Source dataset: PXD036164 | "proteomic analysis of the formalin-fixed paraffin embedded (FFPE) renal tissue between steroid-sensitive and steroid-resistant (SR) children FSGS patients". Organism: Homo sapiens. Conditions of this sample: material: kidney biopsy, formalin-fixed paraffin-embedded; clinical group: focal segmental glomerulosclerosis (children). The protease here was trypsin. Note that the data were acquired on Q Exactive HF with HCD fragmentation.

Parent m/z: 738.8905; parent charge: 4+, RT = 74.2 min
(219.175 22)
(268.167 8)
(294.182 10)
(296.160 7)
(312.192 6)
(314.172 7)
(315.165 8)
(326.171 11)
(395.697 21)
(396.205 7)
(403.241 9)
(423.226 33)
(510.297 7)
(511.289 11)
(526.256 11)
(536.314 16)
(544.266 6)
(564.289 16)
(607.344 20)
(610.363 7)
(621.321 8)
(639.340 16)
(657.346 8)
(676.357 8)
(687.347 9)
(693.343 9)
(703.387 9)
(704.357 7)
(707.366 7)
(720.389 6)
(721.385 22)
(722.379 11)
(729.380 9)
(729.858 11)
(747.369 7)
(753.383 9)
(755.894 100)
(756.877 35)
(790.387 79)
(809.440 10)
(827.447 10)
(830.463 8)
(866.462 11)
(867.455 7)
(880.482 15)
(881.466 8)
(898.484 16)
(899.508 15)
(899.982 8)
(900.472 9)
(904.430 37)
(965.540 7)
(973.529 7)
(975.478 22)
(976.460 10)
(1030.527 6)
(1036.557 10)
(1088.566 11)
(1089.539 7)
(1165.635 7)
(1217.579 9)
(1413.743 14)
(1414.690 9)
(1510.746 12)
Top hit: EAIETIVAAMSNLVPPVELANPENQFR 0.99
Modifications: none; Theoretical neutral mass: 2951.5063 Da; Mass error: +9.0 ppm; Matched intensity: 60%; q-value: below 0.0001; Source protein: Guanine nucleotide-binding protein G(s) subunit alpha isoforms short (GNAS, P63092); Location: 101-127; Protein's organism: Homo sapiens
Fragment annotation:
(219.175 22) "none"
(268.167 8) "none"
(294.182 10) "int. VPP"
(296.160 7) "b3-18"
(312.192 6) "none"
(314.172 7) "b3"
(315.165 8) "int. SNL"
(326.171 11) "int. PVE"
(395.697 21) "y6(2+)"
(396.205 7) "none"
(403.241 9) "none"
(423.226 33) "int. PPVE"
(510.297 7) "int. PVELA"
(511.289 11) "none"
(526.256 11) "b5-18"
(536.314 16) "int. PPVEL"
(544.266 6) "b5"
(564.289 16) "y4"
(607.344 20) "int. PPVELA"
(610.363 7) "none"
(621.321 8) "none"
(639.340 16) "b6-18"
(657.346 8) "b6"
(676.357 8) "none"
(687.347 9) "none"
(693.343 9) "y5"
(703.387 9) "none"
(704.357 7) "none"
(707.366 7) "y12(2+)"
(720.389 6) "none"
(721.385 22) "none"
(722.379 11) "none"
(729.380 9) "none"
(729.858 11) "none"
(747.369 7) "y13-17(2+)"
(753.383 9) "none"
(755.894 100) "y13(2+)"
(756.877 35) "none"
(790.387 79) "y6"
(809.440 10) "b8-18"
(827.447 10) "b8"
(830.463 8) "none"
(866.462 11) "none"
(867.455 7) "none"
(880.482 15) "b9-18"
(881.466 8) "none"
(898.484 16) "b9"
(899.508 15) "none"
(899.982 8) "none"
(900.472 9) "none"
(904.430 37) "y7"
(965.540 7) "none"
(973.529 7) "none"
(975.478 22) "y8"
(976.460 10) "none"
(1030.527 6) "none"
(1036.557 10) "none"
(1088.566 11) "y9"
(1089.539 7) "none"
(1165.635 7) "none"
(1217.579 9) "y10"
(1413.743 14) "none"
(1414.690 9) "none"
(1510.746 12) "y13"